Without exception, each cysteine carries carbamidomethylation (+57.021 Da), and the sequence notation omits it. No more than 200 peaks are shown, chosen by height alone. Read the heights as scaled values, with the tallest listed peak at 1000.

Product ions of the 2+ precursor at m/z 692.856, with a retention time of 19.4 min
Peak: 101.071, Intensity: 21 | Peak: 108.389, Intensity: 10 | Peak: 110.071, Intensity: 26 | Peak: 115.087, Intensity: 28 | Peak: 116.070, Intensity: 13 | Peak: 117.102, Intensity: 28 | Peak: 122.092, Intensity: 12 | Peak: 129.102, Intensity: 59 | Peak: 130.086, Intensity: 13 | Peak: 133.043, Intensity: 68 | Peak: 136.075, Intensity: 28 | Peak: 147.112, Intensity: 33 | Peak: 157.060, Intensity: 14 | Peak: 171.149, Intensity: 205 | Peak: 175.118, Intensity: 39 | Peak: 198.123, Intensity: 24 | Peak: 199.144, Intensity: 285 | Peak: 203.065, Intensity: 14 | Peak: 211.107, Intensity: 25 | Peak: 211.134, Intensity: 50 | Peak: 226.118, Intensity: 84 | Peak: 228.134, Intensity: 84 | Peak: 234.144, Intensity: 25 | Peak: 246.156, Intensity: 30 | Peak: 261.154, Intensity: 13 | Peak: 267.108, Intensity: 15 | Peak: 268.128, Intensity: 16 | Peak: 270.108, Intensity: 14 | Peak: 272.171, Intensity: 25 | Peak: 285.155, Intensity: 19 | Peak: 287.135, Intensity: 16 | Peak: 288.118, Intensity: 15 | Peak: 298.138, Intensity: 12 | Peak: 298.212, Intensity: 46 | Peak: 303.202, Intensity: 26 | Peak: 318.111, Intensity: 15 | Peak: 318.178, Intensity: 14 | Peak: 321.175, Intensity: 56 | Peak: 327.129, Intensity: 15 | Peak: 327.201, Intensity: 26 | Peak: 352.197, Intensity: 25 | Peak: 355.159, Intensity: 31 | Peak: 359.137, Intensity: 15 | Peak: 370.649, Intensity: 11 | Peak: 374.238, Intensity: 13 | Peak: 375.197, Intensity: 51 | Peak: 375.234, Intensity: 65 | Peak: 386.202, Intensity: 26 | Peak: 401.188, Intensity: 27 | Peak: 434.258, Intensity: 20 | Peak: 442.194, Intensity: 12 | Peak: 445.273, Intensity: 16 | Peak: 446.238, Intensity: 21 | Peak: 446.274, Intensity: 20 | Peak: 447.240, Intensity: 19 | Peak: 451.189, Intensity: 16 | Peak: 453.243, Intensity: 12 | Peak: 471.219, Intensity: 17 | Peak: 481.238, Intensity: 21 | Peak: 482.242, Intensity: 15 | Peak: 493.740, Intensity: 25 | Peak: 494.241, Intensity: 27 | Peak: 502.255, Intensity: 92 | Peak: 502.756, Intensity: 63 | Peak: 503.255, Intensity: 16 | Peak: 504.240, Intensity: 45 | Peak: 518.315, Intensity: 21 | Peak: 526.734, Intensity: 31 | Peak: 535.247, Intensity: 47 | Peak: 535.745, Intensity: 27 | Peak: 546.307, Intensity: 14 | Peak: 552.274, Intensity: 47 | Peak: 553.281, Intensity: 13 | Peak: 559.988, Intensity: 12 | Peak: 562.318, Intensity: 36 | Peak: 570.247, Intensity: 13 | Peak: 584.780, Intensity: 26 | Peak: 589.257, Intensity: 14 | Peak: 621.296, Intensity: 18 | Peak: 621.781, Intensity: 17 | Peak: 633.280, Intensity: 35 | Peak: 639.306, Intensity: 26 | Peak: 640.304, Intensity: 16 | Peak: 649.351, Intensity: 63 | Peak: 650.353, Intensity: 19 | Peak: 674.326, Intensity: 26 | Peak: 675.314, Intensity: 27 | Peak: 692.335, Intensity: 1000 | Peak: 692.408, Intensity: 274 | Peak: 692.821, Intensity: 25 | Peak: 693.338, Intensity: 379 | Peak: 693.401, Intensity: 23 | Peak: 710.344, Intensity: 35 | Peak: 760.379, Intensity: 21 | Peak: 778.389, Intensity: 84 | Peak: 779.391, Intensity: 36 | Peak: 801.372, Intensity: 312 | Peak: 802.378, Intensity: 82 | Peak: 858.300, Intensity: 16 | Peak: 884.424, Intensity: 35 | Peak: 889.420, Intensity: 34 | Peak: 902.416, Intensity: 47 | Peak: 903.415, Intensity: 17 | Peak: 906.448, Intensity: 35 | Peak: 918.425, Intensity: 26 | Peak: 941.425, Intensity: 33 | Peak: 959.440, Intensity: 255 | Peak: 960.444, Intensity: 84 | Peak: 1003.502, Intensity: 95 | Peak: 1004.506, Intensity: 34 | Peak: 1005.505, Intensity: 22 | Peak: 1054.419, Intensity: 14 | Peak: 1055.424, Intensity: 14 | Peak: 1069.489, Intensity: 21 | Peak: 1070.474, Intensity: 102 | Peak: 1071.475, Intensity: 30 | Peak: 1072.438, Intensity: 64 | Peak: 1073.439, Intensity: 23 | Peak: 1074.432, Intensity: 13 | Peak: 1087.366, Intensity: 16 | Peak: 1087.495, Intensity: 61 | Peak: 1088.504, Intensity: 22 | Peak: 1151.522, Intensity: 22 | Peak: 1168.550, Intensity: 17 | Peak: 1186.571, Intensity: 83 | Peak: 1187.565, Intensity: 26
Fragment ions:
  101.07 imm(Q)
  129.10 y1-H2O
  130.09 y1-NH3
  147.11 y1
  171.15 a2
  199.14 b2
  228.13 internal VQ
  261.15 y3
  285.16 internal VQG
  287.14 internal QGT
  298.14 internal PAE
  298.21 b3
  318.18 y4
  327.20 internal VVQ
  375.20 y5
  386.20 internal VQGT
  401.19 y9²⁺
  471.22 y11-H2O²⁺
  504.24 y6
  535.25 y12-H2O²⁺
  535.75 y12-H2O²⁺+i
  584.78 y13-H2O²⁺
  633.28 y7
  801.37 y9
  802.38 y9+i
  902.42 y10
  903.42 y10+i
  941.43 y11-H2O
  959.44 y11
  960.44 y11+i
  1069.49 y12-H2O
  1070.47 y12-NH3
  1071.48 y12-NH3+i
  1087.50 y12
  1088.50 y12+i
  1168.55 y13-H2O
  1186.57 y13
  1187.57 y13+i
Proposed sequence: VVVQGTPAEEGGGGK, near certain, 99%
Modifications: none | Monoisotopic mass: 1383.6994 Da | Residues the ladder does not order: P7-A8

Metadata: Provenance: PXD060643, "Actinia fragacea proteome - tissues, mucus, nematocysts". Organism(s): Actinia fragacea. Recorded for this sample: material: nematocysts; extract: SDT buffer protein extract, trypsin digest. The sample was digested using trypsin. Acquired on Q Exactive HF.